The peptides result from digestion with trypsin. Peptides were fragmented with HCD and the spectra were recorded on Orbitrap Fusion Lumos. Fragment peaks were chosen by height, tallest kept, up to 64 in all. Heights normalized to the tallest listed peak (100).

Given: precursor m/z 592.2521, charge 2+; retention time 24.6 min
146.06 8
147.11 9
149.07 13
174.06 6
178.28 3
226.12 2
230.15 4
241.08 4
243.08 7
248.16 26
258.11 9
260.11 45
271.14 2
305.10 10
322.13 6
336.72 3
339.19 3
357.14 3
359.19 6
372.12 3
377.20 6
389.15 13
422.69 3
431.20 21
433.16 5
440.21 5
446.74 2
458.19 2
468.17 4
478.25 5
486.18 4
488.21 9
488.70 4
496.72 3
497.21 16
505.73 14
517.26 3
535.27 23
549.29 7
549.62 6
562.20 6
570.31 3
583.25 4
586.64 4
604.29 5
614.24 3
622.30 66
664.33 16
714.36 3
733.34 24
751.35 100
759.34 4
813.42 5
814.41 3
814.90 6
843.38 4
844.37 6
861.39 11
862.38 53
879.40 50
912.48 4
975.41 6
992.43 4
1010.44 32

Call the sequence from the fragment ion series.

The precursor sits at m/z 592.2521 with charge 2+, so the neutral mass is 1182.490 Da.

y series | from C-terminus | start H2O + H+ (19.018):
y1 147.11: +128.09 = K
y2 248.16: +101.05 = T
y3 377.20: +129.04 = E
y4 478.25: +101.05 = T
y5 535.27: +57.02 = G
y6 622.30: +87.03 = S
y7 751.35: +129.05 = E
y8 879.40: +128.05 = Q
y9 1010.44: +131.04 = M
Mass difference, last y ion to MH+: 173.06 = M with the terminal +42.01

With a proton (1.007) as the starting point, the b ladder from the N-terminus reads:
b1 174.06: +173.05 = M with the terminal +42.01
b2 305.10: +131.04 = M
b3 433.16: +128.06 = Q
b4 562.20: +129.04 = E

Sequence matched: [Acetyl]-MMQESGTETK (theoretical mass 1182.490 Da).

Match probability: 99%
Assigned peaks: 147.11 -> y1; 248.16 -> y2; 377.20 -> y3; 478.25 -> y4; 535.27 -> y5; 622.30 -> y6; 751.35 -> y7; 879.40 -> y8; 440.21 -> y8++; 1010.44 -> y9; 505.73 -> y9++; 174.06 -> b1; 305.10 -> b2; 433.16 -> b3; 562.20 -> b4; 230.15 -> y2-H2O; 359.19 -> y3-H2O; 517.26 -> y5-H2O; 604.29 -> y6-H2O; 733.34 -> y7-H2O; 861.39 -> y8-H2O; 862.38 -> y8-NH3; 431.20 -> y8-H2O++; 992.43 -> y9-H2O; 496.72 -> y9-H2O++; 497.21 -> y9-NH3++; 146.06 -> a1; 583.25 -> prec-H2O++; 258.11 -> internal QE; 260.11 -> internal MQ; 389.15 -> internal MQE